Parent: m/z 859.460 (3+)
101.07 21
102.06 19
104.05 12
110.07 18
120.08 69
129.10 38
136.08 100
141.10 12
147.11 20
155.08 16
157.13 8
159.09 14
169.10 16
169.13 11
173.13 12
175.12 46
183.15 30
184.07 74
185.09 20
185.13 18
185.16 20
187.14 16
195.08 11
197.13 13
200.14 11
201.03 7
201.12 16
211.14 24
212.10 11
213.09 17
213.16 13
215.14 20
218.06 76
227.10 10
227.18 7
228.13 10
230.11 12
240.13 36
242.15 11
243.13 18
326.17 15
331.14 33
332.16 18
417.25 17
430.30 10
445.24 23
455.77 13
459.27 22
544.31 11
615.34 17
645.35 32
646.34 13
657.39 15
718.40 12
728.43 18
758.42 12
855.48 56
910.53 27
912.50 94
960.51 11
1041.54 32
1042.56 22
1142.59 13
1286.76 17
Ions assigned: 102.06: E immonium, 136.08: Y immonium, 159.09: W immonium, 175.12: y1, 183.15: a2, 211.14: b2, 417.25: a4, 445.24: b4, 459.27: y4, 544.31: int PAYLV, 645.35: y5, 657.39: b6, 728.43: b7, 758.42: y6, 855.48: y7, 910.53: b9-H2O, 912.50: y8, 1041.54: y9, 1142.59: y10
Proposed sequence: LPAYLVALSYLETTEGPLWNAVR
Reliability: 0.98
Could also be: none in contention
Mods: none
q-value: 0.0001
Taxon: Neurospora crassa

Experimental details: Source species: Neurospora crassa. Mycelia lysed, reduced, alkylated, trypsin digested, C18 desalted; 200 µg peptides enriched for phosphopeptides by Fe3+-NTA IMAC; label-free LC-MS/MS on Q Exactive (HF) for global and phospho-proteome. Sample details: strain: FGSC 2489; genotype: wild type; medium: Vogel's salts, pre-grown on 2% sucrose; treatment: glucomannodextrins; dose: 2 mM; time: 2 minute. Digestion: trypsin.